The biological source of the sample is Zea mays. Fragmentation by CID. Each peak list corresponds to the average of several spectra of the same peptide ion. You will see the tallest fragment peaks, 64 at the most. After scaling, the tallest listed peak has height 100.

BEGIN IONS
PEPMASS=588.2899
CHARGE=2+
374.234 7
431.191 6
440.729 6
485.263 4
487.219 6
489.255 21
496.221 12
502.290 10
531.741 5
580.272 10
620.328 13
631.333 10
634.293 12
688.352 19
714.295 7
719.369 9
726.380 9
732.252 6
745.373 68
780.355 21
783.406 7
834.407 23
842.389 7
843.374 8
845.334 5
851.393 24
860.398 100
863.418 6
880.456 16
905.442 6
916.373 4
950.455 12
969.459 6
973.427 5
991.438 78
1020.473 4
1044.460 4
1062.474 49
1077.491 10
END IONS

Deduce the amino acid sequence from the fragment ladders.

The 2+ precursor at m/z 588.2899 corresponds to a neutral mass of 1174.565 Da.

The y ladder begins at 19.018 (water plus a proton) and is read from the C-terminus:
y ion 374.234: +355.216 = unidentified residues
y ion 502.290: +128.056 = Q
y ion 631.333: +129.043 = E
y ion 688.352: +57.019 = G
y ion 745.373: +57.021 = G
y ion 860.398: +115.025 = D
y ion 991.438: +131.040 = M
y ion 1062.474: +71.036 = A
Going from the last y ion to the whole peptide (MH+): 113.10 = L/I

From a start of one proton (1.007), the b ions read from the N-terminal end:
b ion 431.191: +430.184 = unidentified residues
b ion 916.373: +485.182 = unidentified residues
Remainder from the last b ion to MH+ minus water: 241.19 = possibly K + L/I (order not shown)

Between the cleavages of b 916.373 and y 374.234, by the precursor mass: 114.03 = N

Sequence with mass gaps: LAMDGGEQN<gap 241.19>. Read L as L or I.

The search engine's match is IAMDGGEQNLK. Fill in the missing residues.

241.19 Da is LK, whose residues add up to 241.179.
The whole peptide comes to 1174.565 Da, against 1174.565 measured.

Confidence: firm
Ions assigned: 374.234 y3, 502.290 y4, 631.333 y5, 688.352 y6, 745.373 y7, 860.398 y8, 991.438 y9, 496.221 y9(2+), 1062.474 y10, 531.741 y10(2+), 431.191 b4, 916.373 b9, 485.263 y4-17, 842.389 y8-18, 843.374 y8-17, 973.427 y9-18, 487.219 y9-18(2+), 1044.460 y10-18